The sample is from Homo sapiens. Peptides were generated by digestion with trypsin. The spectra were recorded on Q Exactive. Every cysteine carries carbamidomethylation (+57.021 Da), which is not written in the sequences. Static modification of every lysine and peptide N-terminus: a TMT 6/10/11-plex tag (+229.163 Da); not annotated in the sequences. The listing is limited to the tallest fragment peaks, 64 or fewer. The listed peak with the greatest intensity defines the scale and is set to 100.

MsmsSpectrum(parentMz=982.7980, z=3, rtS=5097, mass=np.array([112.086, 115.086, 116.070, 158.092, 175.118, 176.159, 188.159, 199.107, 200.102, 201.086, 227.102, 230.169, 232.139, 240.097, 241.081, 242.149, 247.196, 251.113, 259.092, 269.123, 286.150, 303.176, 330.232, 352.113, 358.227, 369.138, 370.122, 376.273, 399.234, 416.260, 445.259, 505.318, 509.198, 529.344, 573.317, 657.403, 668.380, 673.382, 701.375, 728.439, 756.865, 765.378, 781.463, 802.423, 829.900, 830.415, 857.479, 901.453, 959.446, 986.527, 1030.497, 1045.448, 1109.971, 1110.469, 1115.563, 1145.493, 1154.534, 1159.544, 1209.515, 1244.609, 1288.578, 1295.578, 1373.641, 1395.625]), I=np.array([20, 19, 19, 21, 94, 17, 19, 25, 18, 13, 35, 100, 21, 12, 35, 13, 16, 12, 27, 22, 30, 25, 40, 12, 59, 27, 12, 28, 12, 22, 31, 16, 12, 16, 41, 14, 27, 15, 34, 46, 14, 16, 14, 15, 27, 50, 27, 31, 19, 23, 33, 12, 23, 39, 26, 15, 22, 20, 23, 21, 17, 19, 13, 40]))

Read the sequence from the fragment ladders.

The precursor at m/z 982.7980, charge 3+, has a neutral mass of 2945.372 Da.

Reading from the C-terminal end, the y series starts at water plus a proton (19.018):
y1 175.118: +156.100 = R
y2 303.176: +128.058 = Q
y3 416.260: +113.084 = L/I
y4 529.344: +113.084 = L/I
y5 657.403: +128.059 = Q
y6 728.439: +71.036 = A
y7 857.479: +129.040 = E
y8 986.527: +129.048 = E
y9 1115.563: +129.036 = E
y10 1244.609: +129.046 = E
y11 1373.641: +129.032 = E
Remaining mass between the last y ion and MH+: 1572.74 = residues not identified by this step

b ions read from the N-terminal end; the starting point is a proton (1.007):
b1 358.227: +357.220 = Q with the terminal +229.16
b2 445.259: +87.032 = S
b3 573.317: +128.058 = Q
b4 701.375: +128.058 = Q
b5 830.415: +129.040 = E
b6 901.453: +71.038 = A
b7 1030.497: +129.044 = E
b8 1159.544: +129.047 = E
b9 1288.578: +129.034 = E

Between the cleavages of b 1288.578 and y 1373.641, by the precursor mass: 285.17 = possibly V + W

The steps fix QSQQEAEEE(285.17 Da)EEEEEAQLLQR, where a mass stands for residues that they leave open. L is written for L/I.

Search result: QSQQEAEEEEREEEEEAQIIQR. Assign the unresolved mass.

285.17 = ER (calculated 285.144)
The peptide's calculated mass is 2945.369 Da.

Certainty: very high
Peak annotations: Imm-R-NH3 = 112.086, y1-NH3 = 158.092, y1 = 175.118, internal-AQ = 200.102, internal-EA = 201.086, whole tag = 230.169, internal-EE-H2O = 241.081, internal-QI = 242.149, internal-EE = 259.092, y2-NH3 = 286.150, y2 = 303.176, a1 = 330.232, b1 = 358.227, y3-NH3 = 399.234, y3 = 416.260, b2 = 445.259, y4 = 529.344, b3 = 573.317, y5 = 657.403, a4 = 673.382, b4 = 701.375, y6 = 728.439, y12-NH3 2+ = 756.865, y12 2+ = 765.378, a5 = 802.423, y13 2+ = 829.900, b5 = 830.415, y7 = 857.479, b6 = 901.453, y8 = 986.527, b7 = 1030.497, b15 2+ = 1045.448, b16 2+ = 1109.971, b16 2+ iso1 = 1110.469, y9 = 1115.563, b17 2+ = 1145.493, b8 = 1159.544, b18 2+ = 1209.515, y10 = 1244.609, b9 = 1288.578, y11 = 1373.641